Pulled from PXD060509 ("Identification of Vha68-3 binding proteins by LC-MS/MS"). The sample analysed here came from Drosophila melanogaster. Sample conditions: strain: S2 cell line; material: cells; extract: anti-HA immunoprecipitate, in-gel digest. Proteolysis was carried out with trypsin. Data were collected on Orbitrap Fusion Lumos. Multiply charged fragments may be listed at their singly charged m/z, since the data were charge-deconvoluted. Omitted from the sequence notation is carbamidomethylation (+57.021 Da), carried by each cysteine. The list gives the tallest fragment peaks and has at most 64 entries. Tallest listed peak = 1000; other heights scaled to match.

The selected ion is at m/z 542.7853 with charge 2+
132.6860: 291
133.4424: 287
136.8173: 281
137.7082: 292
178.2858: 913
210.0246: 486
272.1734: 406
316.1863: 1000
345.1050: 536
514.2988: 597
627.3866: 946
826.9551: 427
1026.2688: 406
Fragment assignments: 272.17 -> y2 | 514.30 -> y4 | 627.39 -> y5 | 345.11 -> b3
Proposed sequence: DNDLLELPR
Estimated confidence: very strong
Formula: C46H77N13O17 | Calculated monoisotopic mass: 1083.5560 Da | Bonds covered: 4 of 8 | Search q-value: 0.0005 | Source protein: Ras suppressor protein 1 (ics, Q9V428) | Taxon: Drosophila melanogaster | Order not fixed by the main ion series: D1-D3, E6-L7, P8-R9